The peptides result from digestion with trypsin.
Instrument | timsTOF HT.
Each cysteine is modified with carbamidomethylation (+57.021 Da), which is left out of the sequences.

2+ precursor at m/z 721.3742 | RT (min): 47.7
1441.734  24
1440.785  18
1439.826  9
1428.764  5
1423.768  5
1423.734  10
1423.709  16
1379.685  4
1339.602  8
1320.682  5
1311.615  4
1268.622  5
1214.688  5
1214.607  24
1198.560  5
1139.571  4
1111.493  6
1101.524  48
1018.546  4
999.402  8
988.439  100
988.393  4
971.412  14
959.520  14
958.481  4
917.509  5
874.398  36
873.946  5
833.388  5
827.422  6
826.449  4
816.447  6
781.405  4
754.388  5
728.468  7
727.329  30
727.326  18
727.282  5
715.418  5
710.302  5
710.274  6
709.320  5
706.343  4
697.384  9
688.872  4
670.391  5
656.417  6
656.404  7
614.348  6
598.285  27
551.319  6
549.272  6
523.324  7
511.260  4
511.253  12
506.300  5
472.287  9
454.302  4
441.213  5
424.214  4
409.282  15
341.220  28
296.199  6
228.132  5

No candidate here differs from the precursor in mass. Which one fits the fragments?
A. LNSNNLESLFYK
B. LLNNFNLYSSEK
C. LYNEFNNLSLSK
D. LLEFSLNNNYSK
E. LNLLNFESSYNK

Candidate E. Matched b and y ions stand at 2 for A, 2 for B, 0 for C, 1 for D and 11 for E.

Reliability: 99%
Fragment matches:
  511.253 y(4)
  598.285 y(5)
  727.326 y(6)
  874.398 y(7)
  988.439 y(8)
  1101.524 y(9)
  1214.607 y(10)
  228.132 b(2)
  341.220 b(3)
  454.302 b(4)
  715.418 b(6)
  709.320 y(6)-H2O
  710.302 y(6)-NH3
  971.412 y(8)-NH3
  1311.615 y(11)-NH3
  551.319 b(5)-NH3
  826.449 b(7)-H2O
  827.422 b(7)-NH3
  1441.734 parent